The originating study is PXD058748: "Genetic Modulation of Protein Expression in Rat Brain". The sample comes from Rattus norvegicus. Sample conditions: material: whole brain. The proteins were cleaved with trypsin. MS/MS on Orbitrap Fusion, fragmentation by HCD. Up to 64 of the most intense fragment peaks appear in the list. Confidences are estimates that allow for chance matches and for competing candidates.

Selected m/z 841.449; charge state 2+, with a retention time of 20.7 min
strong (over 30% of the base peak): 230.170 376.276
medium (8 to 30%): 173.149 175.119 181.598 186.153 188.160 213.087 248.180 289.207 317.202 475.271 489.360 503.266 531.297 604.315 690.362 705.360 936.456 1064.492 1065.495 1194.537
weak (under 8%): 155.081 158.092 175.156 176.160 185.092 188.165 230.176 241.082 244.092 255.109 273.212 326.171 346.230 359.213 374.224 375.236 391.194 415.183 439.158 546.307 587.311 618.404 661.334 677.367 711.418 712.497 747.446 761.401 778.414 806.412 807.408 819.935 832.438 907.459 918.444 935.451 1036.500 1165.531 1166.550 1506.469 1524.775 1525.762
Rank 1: [+229.1629]-SGETTTEEEIK[+229.1629] - near certain, 99%
Mods: a TMT 6/10/11-plex tag on the N-terminus and a TMT 6/10/11-plex tag on K11
Theoretical neutral mass: 1680.8824 Da
Intensity explained: 54%
Bonds covered: 10 of 10
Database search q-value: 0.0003
Neutral mass: 1680.883 Da
What each peak is:
376.276,y(1)
489.360,y(2)
618.404,y(3)
747.446,y(4)
317.202,b(1)
374.224,b(2)
503.266,b(3)
604.315,b(4)
705.360,b(5)
806.412,b(6)
935.451,b(7)
1064.492,b(8)
289.207,a(1)
346.230,a(2)
475.271,a(3)
677.367,a(5)
778.414,a(6)
907.459,a(7)
1036.500,a(8)
832.438,precursor-H2O²⁺
230.170,whole tag
1065.495,b(8) M+1